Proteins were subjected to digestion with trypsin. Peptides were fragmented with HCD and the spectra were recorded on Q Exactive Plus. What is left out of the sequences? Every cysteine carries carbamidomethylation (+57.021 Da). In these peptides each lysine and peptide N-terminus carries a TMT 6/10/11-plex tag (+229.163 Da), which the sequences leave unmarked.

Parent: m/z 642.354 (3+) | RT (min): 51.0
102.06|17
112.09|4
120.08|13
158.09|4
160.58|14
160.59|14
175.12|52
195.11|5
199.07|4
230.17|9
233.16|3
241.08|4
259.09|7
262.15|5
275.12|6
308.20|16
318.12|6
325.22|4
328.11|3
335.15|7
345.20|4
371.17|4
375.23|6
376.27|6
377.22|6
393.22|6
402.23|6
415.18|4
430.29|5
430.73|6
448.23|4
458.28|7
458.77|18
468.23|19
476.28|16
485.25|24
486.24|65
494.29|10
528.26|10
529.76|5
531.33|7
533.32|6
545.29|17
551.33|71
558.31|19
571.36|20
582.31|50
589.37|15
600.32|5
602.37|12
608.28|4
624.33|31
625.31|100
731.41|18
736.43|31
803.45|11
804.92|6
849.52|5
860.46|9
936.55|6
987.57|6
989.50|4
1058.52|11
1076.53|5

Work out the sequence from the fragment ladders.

Neutral precursor mass: 1924.040 Da, from m/z 642.354 at charge 3+.

The y series goes from the C-terminus, and its starting value is water plus a proton (19.018):
y1 175.12: +156.10 = R
y2 262.15: +87.03 = S
y3 375.23: +113.08 = L/I
y4 476.28: +101.05 = T
y5 589.37: +113.09 = L/I
y6 736.43: +147.06 = F
y7 849.52: +113.09 = L/I
y8 936.55: +87.03 = S
Intact peptide (MH+) less the final y ion: 988.50 = an unassigned stretch

We read the b series from the N-terminus, starting from a proton (1.007):
b2 430.29: +429.28 = a mass that would fit L/I + S, or T + V, after taking off the terminal +229.16
b3 531.33: +101.04 = T
b4 602.37: +71.04 = A
b5 731.41: +129.04 = E
b6 860.46: +129.05 = E
b7 989.50: +129.04 = E
b8 1076.53: +87.03 = S

Result: <429.28>TAEEESLFLTLSR, incomplete where a mass is shown. Mass does not tell L from I, so L stands for either.

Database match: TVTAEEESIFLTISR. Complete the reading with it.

(+229.16)-TV accounts for the 429.28 gap (calc. 429.279).
Whole peptide: calculated 1924.036 Da, measured 1924.040.

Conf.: 0.99
Explained peaks:
* 175.12 = y1
* 262.15 = y2
* 375.23 = y3
* 476.28 = y4
* 589.37 = y5
* 736.43 = y6
* 849.52 = y7
* 936.55 = y8
* 430.29 = b2
* 531.33 = b3
* 602.37 = b4
* 731.41 = b5
* 860.46 = b6
* 989.50 = b7
* 1076.53 = b8
* 158.09 = y1-17
* 1058.52 = b8-18
* 102.06 = immonium E
* 112.09 = immonium R-17
* 120.08 = immonium F
* 230.17 = whole tag